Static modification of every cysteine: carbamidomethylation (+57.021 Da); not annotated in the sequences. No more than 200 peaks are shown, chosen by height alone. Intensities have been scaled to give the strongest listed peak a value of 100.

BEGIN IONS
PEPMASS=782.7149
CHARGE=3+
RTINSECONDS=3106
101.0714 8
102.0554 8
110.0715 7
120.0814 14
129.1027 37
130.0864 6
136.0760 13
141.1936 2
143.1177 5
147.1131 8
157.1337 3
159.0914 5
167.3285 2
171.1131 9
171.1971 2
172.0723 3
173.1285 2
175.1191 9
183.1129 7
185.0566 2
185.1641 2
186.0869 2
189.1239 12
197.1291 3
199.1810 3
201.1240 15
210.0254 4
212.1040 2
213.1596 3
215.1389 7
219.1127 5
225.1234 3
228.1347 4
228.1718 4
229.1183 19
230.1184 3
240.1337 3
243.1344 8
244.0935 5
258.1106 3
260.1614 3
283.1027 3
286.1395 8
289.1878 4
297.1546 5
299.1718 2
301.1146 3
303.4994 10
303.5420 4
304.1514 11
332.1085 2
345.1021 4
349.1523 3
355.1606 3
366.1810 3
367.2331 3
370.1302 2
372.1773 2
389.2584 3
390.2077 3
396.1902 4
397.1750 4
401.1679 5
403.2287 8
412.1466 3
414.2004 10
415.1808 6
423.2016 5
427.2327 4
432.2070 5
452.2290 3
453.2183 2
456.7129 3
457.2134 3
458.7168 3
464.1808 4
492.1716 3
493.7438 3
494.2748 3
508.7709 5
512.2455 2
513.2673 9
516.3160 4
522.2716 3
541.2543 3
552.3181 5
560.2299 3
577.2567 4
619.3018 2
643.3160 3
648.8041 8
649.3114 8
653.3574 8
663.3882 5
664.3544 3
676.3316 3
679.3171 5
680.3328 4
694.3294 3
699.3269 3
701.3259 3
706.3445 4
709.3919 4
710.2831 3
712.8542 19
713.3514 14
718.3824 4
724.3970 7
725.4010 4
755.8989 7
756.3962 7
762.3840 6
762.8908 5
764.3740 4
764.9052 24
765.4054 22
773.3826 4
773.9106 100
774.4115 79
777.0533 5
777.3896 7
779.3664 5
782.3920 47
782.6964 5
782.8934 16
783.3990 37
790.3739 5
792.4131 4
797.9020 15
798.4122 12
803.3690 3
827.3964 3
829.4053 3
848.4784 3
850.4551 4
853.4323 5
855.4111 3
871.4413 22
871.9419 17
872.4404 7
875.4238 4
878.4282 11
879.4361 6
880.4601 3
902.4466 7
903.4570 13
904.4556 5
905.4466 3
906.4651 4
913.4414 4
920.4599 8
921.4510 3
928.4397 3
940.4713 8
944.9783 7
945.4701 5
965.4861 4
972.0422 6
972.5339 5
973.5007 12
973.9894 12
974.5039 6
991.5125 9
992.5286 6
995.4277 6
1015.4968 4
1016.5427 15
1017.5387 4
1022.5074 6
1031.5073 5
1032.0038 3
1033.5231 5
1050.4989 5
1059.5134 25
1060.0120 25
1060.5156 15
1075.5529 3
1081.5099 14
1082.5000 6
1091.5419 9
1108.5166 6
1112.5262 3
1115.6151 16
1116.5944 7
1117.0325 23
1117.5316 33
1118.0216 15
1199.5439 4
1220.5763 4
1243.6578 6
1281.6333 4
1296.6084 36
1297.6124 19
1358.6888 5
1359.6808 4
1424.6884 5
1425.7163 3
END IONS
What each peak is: no assignments
Top candidate: no peptide assigned

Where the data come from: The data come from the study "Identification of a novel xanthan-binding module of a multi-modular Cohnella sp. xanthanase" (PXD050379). Sample species: Cohnella sp. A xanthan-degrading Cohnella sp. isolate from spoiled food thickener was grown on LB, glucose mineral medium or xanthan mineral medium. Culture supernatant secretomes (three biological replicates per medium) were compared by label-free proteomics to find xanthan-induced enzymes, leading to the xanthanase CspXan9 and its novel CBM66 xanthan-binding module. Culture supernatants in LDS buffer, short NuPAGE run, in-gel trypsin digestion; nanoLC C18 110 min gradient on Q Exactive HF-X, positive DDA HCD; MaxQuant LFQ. Proteins were digested with trypsin. Method used for fragmentation: HCD.